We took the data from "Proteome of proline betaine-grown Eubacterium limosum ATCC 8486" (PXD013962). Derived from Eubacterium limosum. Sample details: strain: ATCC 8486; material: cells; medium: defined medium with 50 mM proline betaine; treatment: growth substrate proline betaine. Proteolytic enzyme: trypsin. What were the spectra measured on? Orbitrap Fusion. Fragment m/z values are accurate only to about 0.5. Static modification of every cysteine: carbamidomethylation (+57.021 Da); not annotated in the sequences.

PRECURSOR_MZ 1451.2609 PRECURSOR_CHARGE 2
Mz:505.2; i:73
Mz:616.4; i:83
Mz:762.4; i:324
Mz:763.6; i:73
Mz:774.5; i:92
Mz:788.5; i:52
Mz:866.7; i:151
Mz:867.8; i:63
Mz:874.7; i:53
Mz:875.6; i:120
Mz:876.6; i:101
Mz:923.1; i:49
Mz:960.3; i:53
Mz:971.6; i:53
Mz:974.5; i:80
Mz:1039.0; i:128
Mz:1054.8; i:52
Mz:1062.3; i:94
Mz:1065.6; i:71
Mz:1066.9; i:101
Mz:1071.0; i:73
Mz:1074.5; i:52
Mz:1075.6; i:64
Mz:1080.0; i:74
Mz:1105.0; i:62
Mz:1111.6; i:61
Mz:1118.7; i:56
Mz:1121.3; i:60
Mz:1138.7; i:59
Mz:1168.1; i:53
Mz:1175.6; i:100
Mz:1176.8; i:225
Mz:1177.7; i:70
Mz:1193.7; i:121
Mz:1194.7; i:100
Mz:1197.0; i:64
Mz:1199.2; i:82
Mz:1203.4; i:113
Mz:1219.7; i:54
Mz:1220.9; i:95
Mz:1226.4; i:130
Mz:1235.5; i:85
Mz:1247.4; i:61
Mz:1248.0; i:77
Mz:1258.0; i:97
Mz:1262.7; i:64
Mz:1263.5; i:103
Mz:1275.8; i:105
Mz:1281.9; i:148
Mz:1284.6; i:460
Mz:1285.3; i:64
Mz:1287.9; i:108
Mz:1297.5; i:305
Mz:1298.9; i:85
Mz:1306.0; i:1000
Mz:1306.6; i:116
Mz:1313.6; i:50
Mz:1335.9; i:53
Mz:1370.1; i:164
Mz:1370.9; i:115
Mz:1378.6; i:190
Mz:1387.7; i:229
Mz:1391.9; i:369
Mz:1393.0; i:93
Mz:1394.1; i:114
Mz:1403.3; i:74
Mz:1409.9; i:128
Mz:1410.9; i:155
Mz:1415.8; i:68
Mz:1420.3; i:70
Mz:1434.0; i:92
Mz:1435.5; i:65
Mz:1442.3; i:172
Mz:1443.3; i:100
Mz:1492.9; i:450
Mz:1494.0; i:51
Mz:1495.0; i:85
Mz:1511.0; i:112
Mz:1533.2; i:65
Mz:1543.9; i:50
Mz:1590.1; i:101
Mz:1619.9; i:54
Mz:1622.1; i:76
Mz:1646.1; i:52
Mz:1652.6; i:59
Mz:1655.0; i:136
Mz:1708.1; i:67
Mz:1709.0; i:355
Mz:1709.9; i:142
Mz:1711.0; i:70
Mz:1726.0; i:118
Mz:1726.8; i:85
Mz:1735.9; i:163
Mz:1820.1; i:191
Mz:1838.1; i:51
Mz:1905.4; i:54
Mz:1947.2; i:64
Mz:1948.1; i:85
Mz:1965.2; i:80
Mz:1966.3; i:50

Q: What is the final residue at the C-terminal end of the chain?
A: Lysine [K].

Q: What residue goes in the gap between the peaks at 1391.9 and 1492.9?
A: A gap of 101.0 fits threonine (T), residue mass 101.0.

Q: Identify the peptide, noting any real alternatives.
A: YKPVQHIAQQSETGSATTVISGLAVGMK 0.99

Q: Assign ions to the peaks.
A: y8+ 762.4, y9+ 875.6, y11+ 1075.6, y15+ 1391.9, y16+ 1492.9, y17+ 1622.1, y18+ 1709.0, y20+ 1965.2, y26++ 1306.0, b5+ 616.4, b7+ 866.7, b9+ 1065.6, b10+ 1193.7, b12+ 1409.9, b13+ 1511.0, b15+ 1655.0, b16+ 1726.0, b25++ 1284.6, y20-NH3+ 1948.1, b10-H2O+ 1175.6, b11-H2O+ 1262.7, b16-H2O+ 1708.1, y12+ or b10-NH3+ 1176.8, parent-H2O++ 1442.3, y8+ iso1 763.6, b7+ iso1 867.8, b10+ iso1 1194.7, y15+ iso1 1393.0, y18+ iso1 1709.9, b16+ iso1 1726.8, y20+ iso1 1966.3

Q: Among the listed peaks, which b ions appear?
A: b5, b7, b9, b10, b12, b13, b15, b16 and b25.

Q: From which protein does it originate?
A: Putative K(+)-stimulated pyrophosphate-energized sodium pump (hppA, A0AAC9W1P5), residues 334 to 361 (not unique: other genes encoding it, 1).

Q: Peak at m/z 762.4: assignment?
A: m/z 762.4 is assigned as y8+, that is, the last 8 residues (SGLAVGMK), charge 1+.